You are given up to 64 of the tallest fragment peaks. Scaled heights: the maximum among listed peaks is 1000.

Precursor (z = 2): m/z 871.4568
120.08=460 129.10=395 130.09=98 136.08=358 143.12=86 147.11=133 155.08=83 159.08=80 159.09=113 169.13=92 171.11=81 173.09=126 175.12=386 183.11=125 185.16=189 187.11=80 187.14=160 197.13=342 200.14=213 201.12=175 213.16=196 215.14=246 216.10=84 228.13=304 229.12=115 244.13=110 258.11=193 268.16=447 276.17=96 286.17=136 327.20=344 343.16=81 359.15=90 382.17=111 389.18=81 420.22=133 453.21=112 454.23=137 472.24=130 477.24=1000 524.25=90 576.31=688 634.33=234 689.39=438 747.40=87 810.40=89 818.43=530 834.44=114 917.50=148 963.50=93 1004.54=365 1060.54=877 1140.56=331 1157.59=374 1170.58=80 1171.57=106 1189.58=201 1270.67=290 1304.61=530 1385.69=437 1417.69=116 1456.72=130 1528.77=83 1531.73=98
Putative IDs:
  LTAADLH(+15.99)SVEIVGGSTR | 0.90
PTMs: oxidation on H7; Chemical formula: C73H124N22O27; Share of listed intensity explained: 61%; Backbone bonds with an ion: 14 of 16; Protein match: Heat shock protein Hsp70 (HSP70F, B7GE61); Taxon: Phaeodactylum tricornutum; Observed mass: 1740.899 Da
Explained peaks: y5 477.24 | y6 576.31 | y8 818.43 | b3-H2O 268.16 | y7 689.39 | y13 1385.69 | y1 175.12 | y11 1157.59 | y10 1004.54 | internal IVGG 327.20 | b2-H2O 197.13 | y11-NH3 1140.56 | y12 1270.67 | b2 215.14 | internal IV 213.16 | internal AAD 258.11 | internal IV-CO 185.16 | internal DL-CO 201.12 | a2 187.14 | y9 917.50 | b5-H2O 454.23 | b3 286.17 | y4 420.22 | b5 472.24 | y14 1456.72 | internal TA 173.09 | internal DL 229.12 | internal ADLH(+15.99) 453.21 | internal DLH(+15.99) 382.17 | internal TAA 244.13 | y2 276.17 | internal TAAD 359.15 | internal TA-H2O 155.08 | internal SV 187.11

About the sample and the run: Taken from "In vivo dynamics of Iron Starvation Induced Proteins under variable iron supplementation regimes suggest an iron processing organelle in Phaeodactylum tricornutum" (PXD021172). The sample analysed here came from Phaeodactylum tricornutum. Recorded for this sample: material: cells. Digestion of the proteins employed trypsin. The instrument was Q Exactive Plus.